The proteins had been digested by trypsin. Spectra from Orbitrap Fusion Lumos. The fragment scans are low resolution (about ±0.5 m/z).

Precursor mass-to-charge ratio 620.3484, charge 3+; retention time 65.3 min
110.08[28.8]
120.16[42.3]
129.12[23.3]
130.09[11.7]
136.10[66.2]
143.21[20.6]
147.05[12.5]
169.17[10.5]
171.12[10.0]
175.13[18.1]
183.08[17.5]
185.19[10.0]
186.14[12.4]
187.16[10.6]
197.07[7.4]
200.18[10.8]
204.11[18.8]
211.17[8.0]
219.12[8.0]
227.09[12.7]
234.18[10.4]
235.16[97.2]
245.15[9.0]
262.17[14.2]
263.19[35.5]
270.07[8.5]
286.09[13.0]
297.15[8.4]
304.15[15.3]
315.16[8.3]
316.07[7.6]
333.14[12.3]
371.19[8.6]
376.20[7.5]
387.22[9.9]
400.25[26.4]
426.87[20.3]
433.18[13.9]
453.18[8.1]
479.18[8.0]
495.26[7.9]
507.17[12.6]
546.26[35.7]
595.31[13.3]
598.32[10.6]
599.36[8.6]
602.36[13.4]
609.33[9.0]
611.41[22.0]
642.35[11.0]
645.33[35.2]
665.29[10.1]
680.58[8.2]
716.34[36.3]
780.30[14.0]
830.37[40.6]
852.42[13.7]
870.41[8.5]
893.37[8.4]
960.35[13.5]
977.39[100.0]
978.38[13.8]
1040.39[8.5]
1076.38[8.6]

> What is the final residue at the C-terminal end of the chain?
Lysine [K].

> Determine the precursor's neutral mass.
In daltons, 1858.023, from (m/z − 1.00728) × 3.

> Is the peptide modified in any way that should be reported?
Modified: yes (methylation on E12).

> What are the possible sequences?
* GLDVKDLEHPIE(+14.02)VPVGK (0.90)

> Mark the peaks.
- 110.08: imm(H)
- 400.25: y4
- 129.12: y1-H2O
- 426.87: y8++ or b8-H2O++
- 204.11: y2
- 852.42: y8
- 286.09: b3
- 147.05: y1
- 186.14: y2-H2O
- 642.35: y6
- 171.12: b2
- 609.33: b11++
- 371.19: b7++
- 870.41: b8

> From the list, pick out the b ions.
b2, b3, b7, b8 and b11.